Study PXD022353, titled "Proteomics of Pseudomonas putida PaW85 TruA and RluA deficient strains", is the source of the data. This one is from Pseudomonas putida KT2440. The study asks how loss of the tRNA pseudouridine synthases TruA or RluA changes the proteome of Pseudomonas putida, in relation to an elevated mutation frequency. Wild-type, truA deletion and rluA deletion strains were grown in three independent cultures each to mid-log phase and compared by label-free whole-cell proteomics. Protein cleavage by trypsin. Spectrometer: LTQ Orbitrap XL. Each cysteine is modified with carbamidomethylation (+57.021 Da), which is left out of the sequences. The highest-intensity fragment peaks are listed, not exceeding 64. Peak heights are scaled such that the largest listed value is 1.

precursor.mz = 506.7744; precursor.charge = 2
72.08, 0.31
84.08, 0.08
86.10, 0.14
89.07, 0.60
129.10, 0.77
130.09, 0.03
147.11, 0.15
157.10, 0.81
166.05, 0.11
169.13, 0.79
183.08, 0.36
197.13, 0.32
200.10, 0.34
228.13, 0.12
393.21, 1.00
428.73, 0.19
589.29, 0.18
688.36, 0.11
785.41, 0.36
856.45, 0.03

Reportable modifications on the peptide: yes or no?
No.

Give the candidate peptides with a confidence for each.
GVAPVEQANK - 99%

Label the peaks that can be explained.
72.08 = immonium V | 84.08 = immonium K-NH3 | 129.10 = a2 | 130.09 = y1-NH3 | 147.11 = y1 | 157.10 = b2 | 169.13 = int. PV-CO | 197.13 = int. PV | 200.10 = int. QA | 228.13 = b3 | 393.21 = y7^2 | 428.73 = y8^2 | 589.29 = y5 | 688.36 = y6 | 785.41 = y7 | 856.45 = y8